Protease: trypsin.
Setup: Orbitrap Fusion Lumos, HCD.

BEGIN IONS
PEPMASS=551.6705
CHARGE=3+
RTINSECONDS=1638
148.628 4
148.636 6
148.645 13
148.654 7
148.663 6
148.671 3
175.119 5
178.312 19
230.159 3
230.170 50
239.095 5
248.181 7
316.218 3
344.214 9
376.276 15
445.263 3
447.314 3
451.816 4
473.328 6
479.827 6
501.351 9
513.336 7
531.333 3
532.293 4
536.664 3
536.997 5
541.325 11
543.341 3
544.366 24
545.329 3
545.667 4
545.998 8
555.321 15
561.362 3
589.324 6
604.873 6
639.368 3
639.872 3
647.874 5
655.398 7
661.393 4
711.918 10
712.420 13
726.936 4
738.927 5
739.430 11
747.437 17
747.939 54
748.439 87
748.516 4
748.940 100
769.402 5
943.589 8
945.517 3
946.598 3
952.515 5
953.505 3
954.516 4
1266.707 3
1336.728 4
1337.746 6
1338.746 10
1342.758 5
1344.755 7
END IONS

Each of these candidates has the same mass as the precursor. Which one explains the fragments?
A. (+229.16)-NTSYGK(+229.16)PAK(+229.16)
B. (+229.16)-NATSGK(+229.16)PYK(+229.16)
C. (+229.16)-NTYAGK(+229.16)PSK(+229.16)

A, i.e. (+229.16)-NTSYGK(+229.16)PAK(+229.16).

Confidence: confident, 99%
Fragment annotation:
230.17 cleaved tag
316.22 a1
344.21 b1
376.28 y1
445.26 b2
447.31 y2
479.83 y5^2
532.29 b3
544.37 y3
545.67 prec-18^3
546.00 prec-17^3
555.32 b6^2
561.36 y6^2
604.87 y7^2
639.37 b8^2
639.87 b8^2 M+1
655.40 y8^2